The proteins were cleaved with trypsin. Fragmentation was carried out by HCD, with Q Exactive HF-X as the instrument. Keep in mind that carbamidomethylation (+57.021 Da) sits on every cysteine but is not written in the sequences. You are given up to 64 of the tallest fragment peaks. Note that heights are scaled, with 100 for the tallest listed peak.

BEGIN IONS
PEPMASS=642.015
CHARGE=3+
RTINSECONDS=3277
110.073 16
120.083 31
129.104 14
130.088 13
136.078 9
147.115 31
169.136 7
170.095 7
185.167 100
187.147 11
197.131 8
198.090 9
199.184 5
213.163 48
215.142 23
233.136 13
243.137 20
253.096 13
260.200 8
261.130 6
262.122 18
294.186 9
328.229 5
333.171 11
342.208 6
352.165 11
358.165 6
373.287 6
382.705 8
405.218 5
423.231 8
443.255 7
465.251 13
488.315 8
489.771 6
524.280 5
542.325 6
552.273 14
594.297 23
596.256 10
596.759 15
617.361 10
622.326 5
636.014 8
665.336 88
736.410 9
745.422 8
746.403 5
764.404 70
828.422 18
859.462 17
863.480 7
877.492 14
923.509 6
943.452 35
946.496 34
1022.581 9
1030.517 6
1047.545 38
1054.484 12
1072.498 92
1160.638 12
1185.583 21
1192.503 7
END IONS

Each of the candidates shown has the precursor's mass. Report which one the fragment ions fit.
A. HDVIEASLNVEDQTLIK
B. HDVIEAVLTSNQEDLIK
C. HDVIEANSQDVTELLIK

B
Matched b and y ion counts: 10 for A, 22 for B and 10 for C.

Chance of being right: 0.99
Ions assigned: b6 = 665.336; b7 = 764.404; y9 = 1047.545; y8 = 946.496; y1 = 147.115; internal LT = 215.142; b5 = 594.297; internal IE = 243.137; y7 = 859.462; imm. H = 110.073; y1-18 = 129.104; b8 = 877.492; y1-17 = 130.088; b2 = 253.096; b4 = 465.251; y10 = 1160.638; b6^2+ = 333.171; b3 = 352.165; y3^2+ = 187.147; y5 = 617.361; a7 = 736.410; b7^2+ = 382.705; y6 = 745.422; y4 = 488.315; y2 = 260.200; parent-18^3+ = 636.014; internal LT-18 = 197.131; y3 = 373.287; y9-17 = 1030.517; b9^2+ = 489.771; internal EDL = 358.165; y9^2+ = 524.280
Probably mixed in: VLEDYLEEFK, 2+, precursor 642.83. Ions: b2 = 213.163; y2 = 294.186; b3 = 342.208; y3 = 423.231; y4 = 552.273; y6 = 828.422; y7 = 943.452; y8 = 1072.498; y9 = 1185.583